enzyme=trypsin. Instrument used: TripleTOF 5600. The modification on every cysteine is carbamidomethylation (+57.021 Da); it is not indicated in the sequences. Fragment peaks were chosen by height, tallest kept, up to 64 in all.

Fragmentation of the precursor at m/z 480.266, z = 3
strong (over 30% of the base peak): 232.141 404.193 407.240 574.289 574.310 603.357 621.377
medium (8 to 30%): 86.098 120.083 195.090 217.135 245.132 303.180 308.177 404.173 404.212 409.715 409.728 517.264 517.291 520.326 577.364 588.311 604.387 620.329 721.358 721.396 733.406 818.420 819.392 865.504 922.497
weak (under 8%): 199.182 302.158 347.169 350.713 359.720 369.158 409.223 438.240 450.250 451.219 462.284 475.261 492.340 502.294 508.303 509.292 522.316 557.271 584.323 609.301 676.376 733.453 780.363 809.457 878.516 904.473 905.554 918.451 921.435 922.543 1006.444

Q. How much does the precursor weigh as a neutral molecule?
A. Taking the proton mass 1.00728 off the m/z and then multiplying by 3 gives 1437.776 Da.

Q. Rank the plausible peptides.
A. {"GHLVLTPFGIGDGR": "near certain"}

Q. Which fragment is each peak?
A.
imm(L/I) 86.098
imm(F) 120.083
b(2) 195.090
internal PF-CO 217.135
y(2) 232.141
internal PF 245.132
b(3) 308.177
y(3) 347.169
b(7)-H2O++ 350.713
b(7)++ 359.720
y(4) 404.193
b(4) 407.240
y(8)++ 409.715
b(10)-H2O++ 509.292
y(5) 517.264
b(5) 520.326
y(6)-NH3 557.271
y(6) 574.289
b(6)-H2O 603.357
b(6) 621.377
y(7) 721.358
y(8) 818.420
b(8) 865.504
b(9) 922.497